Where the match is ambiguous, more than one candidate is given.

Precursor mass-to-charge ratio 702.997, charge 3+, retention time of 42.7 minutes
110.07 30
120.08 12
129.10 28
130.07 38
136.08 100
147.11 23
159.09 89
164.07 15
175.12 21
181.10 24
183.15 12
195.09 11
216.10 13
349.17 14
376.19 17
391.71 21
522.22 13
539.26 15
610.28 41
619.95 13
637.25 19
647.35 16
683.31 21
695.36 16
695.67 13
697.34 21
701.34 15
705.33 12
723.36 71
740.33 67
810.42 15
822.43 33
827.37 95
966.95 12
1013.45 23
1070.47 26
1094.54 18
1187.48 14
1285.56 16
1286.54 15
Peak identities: immonium H at 110.07; immonium Y at 136.08; immonium W at 159.09; y1 at 175.12; b2 at 195.09; y4 at 376.19; y5 at 539.26; b6 at 610.28; y7 at 683.31; a7 at 695.36; b7 at 723.36; y8 at 740.33; b8 at 822.43; y9 at 827.37; y10 at 1013.45; y11 at 1070.47; b11 at 1094.54; y13 at 1285.56
Peptide: HGATGWLVNTGWSGGSYGSGR (confidence 99%)
Mods: none
Explained intensity: 65%
Backbone bonds with an ion: 12 of 20
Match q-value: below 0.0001
Residues whose order the peaks leave open: H1-G2, A3-W6, N9-T10, G15-S16, G18-G20

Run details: Enzyme: trypsin. Fragmentation method: HCD.